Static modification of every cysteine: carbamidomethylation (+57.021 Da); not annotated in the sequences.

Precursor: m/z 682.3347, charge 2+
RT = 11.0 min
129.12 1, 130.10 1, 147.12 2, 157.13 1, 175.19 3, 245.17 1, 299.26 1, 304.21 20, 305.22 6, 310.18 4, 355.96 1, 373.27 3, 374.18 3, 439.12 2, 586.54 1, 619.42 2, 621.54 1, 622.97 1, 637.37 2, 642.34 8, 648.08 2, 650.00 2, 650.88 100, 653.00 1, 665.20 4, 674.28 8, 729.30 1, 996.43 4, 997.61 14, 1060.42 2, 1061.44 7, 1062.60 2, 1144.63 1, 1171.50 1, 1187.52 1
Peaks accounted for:
175.19 y1
129.12 a1
304.21 y2 or b2
674.28 prec-NH3^2+
Peptide matches:
  RM(ox)IETAQVDER 0.90
Modifications: oxidation on M2
Calculated mass: 1362.6562 Da
Share of listed intensity explained: 15%
Bonds covered: 1 of 10
Source protein: Ras-related protein Rab-21 (RAB21, Q9UL25)
Neutral mass: 1362.655 Da
Order not fixed by the main ion series: R1-E10

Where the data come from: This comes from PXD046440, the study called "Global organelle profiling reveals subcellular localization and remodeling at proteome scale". The study covers Homo sapiens and Human coronavirus OC43. Conditions of this sample: strain: HEK293; material: cells. The peptides result from digestion with trypsin. Instrument used: Orbitrap Fusion Lumos. Fragmentation used: HCD. Fragment m/z values are accurate only to about 0.5.